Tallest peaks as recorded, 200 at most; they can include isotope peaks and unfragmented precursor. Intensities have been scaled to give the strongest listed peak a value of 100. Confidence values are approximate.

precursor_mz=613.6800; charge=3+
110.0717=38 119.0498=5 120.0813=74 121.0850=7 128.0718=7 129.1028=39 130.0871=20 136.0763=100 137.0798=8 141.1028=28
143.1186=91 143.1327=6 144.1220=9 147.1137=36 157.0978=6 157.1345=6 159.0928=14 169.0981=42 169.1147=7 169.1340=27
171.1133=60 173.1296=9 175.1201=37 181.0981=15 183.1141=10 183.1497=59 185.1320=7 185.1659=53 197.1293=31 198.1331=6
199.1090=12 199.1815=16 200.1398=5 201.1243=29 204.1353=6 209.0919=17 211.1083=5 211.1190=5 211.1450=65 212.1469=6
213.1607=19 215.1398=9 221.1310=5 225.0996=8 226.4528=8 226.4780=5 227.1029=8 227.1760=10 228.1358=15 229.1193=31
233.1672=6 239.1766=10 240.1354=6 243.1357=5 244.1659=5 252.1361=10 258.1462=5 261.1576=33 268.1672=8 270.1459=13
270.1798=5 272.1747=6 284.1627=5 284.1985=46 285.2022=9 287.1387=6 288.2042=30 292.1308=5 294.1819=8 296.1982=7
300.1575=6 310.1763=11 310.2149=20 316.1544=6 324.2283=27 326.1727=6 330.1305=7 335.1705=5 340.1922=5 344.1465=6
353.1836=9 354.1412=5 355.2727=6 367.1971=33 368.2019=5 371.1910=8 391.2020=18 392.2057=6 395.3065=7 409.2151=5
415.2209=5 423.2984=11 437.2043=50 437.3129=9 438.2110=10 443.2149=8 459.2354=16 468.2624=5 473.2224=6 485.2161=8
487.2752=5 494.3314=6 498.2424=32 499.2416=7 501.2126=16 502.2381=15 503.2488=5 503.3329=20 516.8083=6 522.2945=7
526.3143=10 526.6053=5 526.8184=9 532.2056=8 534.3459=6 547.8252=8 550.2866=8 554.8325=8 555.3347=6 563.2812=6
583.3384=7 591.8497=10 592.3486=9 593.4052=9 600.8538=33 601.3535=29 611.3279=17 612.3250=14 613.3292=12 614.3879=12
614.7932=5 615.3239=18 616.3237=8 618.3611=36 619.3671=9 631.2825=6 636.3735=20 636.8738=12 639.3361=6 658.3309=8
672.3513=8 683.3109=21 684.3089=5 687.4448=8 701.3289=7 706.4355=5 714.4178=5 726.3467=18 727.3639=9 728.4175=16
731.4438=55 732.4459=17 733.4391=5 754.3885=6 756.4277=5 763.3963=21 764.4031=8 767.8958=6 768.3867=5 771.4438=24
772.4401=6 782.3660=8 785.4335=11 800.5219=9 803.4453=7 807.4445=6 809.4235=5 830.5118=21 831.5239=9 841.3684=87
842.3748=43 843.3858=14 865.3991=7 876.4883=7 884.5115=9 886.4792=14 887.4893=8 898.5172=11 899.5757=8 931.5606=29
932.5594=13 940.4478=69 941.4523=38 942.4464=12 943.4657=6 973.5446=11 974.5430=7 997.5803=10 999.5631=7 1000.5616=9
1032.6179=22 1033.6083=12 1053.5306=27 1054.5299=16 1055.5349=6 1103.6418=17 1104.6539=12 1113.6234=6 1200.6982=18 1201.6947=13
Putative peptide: EPLDIAPATTVLDSLKR
Estimated probability: 99%
Chemical formula: C81H139N21O27
Calculated mass: 1838.0149 Da
Precursor mass error: +1.8 ppm
Intensity explained: 19%
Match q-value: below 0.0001
Observed mass: 1838.018 Da
Residues whose order the peaks leave open: E1-P2, D4-I5, S14-K16
Labelled peaks: 175.1201 y1; 503.3329 y4; 618.3611 y5; 731.4438 y6; 830.5118 y7; 931.5606 y8; 1032.6179 y9; 516.8083 y9^2; 1103.6418 y10; 1200.6982 y11; 600.8538 y11^2; 636.3735 y12^2; 227.1029 b2; 340.1922 b3; 639.3361 b6; 285.2022 y2-H2O; 200.1398 y3-NH3^2; 714.4178 y6-NH3; 591.8497 y11-H2O^2; 209.0919 b2-H2O; 437.2043 b4-H2O; 550.2866 b5-H2O; 199.1090 a2; 438.2110 b4-H2O+i; 592.3486 y11-H2O^2+i; 601.3535 y11^2+i; 619.3671 y5+i; 636.8738 y12^2+i; 732.4459 y6+i; 932.5594 y8+i; 1104.6539 y10+i; 1201.6947 y11+i
Probable second peptide in the scan: GLLVDDIMGYK, charge 2, m/z 612.32; its peaks: 147.1137 y1; 171.1133 b2; 284.1985 b3; 310.1763 y2; 367.1971 y3; 498.2424 y4; 611.3279 y5; 940.4478 y8; 1053.5306 y9

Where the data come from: Protease used: trypsin. Fragmentation | HCD.